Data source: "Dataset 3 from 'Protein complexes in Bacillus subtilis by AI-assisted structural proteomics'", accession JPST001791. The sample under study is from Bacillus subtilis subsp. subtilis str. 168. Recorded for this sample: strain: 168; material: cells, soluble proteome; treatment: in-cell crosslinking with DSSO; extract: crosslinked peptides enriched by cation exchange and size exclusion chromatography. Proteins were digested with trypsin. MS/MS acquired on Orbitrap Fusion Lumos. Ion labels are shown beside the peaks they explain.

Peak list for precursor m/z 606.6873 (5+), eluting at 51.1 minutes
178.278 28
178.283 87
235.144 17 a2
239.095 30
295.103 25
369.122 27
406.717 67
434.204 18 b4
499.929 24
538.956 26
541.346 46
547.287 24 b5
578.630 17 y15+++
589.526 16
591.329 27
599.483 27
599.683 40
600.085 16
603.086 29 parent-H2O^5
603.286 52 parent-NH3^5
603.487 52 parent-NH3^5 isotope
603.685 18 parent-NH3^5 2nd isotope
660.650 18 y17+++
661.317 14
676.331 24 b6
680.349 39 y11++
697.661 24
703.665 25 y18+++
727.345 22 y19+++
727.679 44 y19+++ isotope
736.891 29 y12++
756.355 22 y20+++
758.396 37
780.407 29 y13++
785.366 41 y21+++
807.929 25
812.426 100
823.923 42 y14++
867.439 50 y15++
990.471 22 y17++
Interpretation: YVNGLESSAEDMSSSLFDAHVKKEEEK
Match confidence: fairly confident, 90%
Lower-ranked matches: n/a
PTMs: none
Molecular formula: C129H201N33O49S
Error: +1.0 ppm
Explained intensity: 48%
Bonds covered: 12 of 26
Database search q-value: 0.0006
Organism: Bacillus subtilis